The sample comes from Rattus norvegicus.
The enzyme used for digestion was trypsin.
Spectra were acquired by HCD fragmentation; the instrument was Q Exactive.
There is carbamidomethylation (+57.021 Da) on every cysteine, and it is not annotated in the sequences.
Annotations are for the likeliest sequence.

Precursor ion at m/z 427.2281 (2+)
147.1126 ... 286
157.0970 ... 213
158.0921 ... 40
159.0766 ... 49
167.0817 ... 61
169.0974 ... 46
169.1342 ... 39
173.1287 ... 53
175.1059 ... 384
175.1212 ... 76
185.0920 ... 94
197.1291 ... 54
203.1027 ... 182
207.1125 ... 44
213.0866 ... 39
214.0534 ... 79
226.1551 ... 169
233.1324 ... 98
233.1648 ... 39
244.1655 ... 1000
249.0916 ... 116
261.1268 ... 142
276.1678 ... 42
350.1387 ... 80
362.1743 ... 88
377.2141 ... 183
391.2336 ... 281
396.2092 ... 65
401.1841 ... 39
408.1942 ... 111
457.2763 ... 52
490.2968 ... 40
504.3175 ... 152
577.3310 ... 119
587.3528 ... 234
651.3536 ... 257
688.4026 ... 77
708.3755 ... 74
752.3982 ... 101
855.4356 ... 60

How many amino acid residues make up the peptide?
Its length is 7 residues.

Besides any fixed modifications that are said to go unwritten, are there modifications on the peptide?
Yes: oxidation on M3.

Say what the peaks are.
147.1126 = y1, 244.1655 = y2, 391.2336 = y3, 504.3175 = y4, 651.3536 = y5, 752.3982 = y6, 203.1027 = b2, 350.1387 = b3, 226.1551 = y2-H2O, 587.3528 = y5-CH4SO, 688.4026 = y6-CH4SO, 185.0920 = b2-H2O, 175.1059 = a2, 233.1324 = internal M[Oxidation]I-CO, 249.0916 = internal TM[Oxidation], 261.1268 = internal M[Oxidation]I, 362.1743 = internal TM[Oxidation]I, 408.1942 = internal M[Oxidation]IF

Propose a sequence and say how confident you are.
TTM[Oxidation]IFPK, probability 99%
Probable co-eluting peptide: TGQHFMSITTR [z=3] - 159.0766 = b2, 276.1678 = y2, 377.2141 = y3, 490.2968 = y4, 577.3310 = y5, 708.3755 = y6, 855.4356 = y7